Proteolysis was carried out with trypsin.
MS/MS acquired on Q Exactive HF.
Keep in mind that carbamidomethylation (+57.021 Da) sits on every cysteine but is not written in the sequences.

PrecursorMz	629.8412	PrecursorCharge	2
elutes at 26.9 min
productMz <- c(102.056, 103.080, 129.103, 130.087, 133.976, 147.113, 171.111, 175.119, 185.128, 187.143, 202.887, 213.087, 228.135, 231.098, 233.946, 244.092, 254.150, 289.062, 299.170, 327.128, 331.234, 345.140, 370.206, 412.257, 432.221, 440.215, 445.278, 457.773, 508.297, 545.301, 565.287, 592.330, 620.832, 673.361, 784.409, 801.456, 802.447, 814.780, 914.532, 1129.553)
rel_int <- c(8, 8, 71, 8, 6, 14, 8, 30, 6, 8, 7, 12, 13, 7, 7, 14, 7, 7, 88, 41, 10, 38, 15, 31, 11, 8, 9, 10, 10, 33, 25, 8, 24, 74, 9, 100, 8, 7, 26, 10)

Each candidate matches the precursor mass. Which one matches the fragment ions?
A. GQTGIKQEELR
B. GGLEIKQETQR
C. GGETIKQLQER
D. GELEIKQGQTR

C (GGETIKQLQER).

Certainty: 0.99
Fragment annotation: E immonium 102.06 | y1 175.12 | int ET-H2O 213.09 | int ET 231.10 | b3 244.09 | b4-H2O 327.13 | b4 345.14 | int QLQ 370.21 | y3 432.22 | b5-H2O 440.22 | y7++ 457.77 | y8++ 508.30 | y4 545.30 | y10-H2O++ 592.33 | p-H2O++ 620.83 | y5 673.36 | y6 801.46 | y7 914.53